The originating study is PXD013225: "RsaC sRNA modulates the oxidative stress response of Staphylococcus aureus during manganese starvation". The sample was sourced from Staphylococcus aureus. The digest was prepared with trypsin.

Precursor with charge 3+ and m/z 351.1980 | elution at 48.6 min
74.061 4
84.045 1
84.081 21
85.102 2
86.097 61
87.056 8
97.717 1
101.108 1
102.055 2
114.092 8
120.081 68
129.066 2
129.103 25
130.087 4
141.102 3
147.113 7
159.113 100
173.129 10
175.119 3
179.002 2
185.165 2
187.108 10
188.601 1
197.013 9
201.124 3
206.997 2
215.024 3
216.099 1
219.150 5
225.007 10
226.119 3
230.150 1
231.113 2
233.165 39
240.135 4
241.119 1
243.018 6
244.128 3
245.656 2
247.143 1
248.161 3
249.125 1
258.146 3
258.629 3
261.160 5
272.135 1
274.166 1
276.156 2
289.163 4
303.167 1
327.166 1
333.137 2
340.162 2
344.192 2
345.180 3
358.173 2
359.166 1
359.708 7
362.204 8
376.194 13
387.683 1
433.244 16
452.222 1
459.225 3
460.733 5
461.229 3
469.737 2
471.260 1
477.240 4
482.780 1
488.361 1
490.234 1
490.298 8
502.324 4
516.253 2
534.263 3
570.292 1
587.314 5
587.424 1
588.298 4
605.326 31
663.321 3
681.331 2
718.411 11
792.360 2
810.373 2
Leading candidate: SVFIDKNTK
Assignment confidence: very strong, 99%
Other possibilities: none
Mods: none
Formula: C47H78N12O15
Theoretical neutral mass: 1050.5710 Da
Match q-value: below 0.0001
Protein's organism: Staphylococcus aureus
Measured neutral mass: 1050.572 Da
Order taken from the database: none
Marked peaks: y1++ (74.061), imm. K-NH3 (84.081), imm. L/I (86.097), imm. N (87.056), imm. K (101.108), imm. F (120.081), y1-H2O (129.103), y1-NH3 (130.087), y1 (147.113), a2 (159.113), b2 (187.108), NT internal (216.099), VF-CO internal (219.150), y2-H2O (230.150), FI-CO internal (233.165), DK internal (244.128), y4++ (245.656), VF internal (247.143), y2 (248.161), FI internal (261.160), y5++ (303.167), y3-H2O (344.192), y3-NH3 (345.180), DKN internal (358.173), y6++ (359.708), y3 (362.204), y7++ (433.244), IDKN internal (471.260), y8++ (482.780), y4 (490.298), y5-H2O (587.314), y5-NH3 (588.298), y5 (605.326), y6 (718.411)
Probable second peptide in the scan: IKEFGTSNR (3+), giving y1 (175.119), y2 (289.163), y3 (376.194), y4 (477.240), y5 (534.263), y6 (681.331), y7 (810.373)